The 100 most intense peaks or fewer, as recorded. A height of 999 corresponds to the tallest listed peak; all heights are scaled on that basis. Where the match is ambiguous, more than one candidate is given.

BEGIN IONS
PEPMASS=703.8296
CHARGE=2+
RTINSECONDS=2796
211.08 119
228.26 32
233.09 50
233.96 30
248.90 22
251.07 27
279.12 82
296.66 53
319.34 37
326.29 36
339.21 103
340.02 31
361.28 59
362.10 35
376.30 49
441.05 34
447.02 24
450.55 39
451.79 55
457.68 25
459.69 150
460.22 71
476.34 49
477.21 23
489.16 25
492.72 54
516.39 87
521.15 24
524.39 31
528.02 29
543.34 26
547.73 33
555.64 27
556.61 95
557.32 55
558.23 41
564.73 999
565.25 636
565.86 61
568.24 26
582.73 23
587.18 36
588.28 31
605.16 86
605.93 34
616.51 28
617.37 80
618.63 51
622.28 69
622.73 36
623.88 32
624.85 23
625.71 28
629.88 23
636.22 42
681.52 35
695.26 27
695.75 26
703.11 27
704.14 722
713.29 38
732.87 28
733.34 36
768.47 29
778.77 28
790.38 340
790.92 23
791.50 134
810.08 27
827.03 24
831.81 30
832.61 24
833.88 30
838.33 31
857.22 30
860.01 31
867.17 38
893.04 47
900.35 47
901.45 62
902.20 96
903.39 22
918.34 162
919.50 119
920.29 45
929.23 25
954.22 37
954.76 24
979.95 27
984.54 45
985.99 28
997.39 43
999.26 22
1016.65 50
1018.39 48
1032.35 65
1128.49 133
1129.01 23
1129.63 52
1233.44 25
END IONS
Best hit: YDPLQGKEDADR
Assignment confidence: 0.99
Monoisotopic mass: 1405.6474 Da | Mass error: -1.9 ppm | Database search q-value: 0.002 | Measured neutral mass: 1405.645 Da | Peptide ends: one end was not made by the enzyme
Fragment matches:
mz,ion
361.28,y3
476.34,y4
605.16,y5
733.34,y6
790.38,y7
918.34,y8
459.69,y8++
516.39,y9++
1128.49,y10
564.73,y10++
279.12,b2
376.30,b3
489.16,b4
617.37,b5
901.45,y8-NH3
251.07,a2
919.50,y8 13C

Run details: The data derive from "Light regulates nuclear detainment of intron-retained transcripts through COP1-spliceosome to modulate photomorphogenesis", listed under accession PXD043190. Sample: Arabidopsis thaliana. Recorded for this sample: genotype: DCS6 overexpression (YFP tag); treatment: immunoprecipitation bait DCS6 (YFP tag). For digestion, trypsin was used. MS2 spectra: HCD, acquired on Orbitrap Fusion. Expect fragment mass errors of up to 0.5 m/z.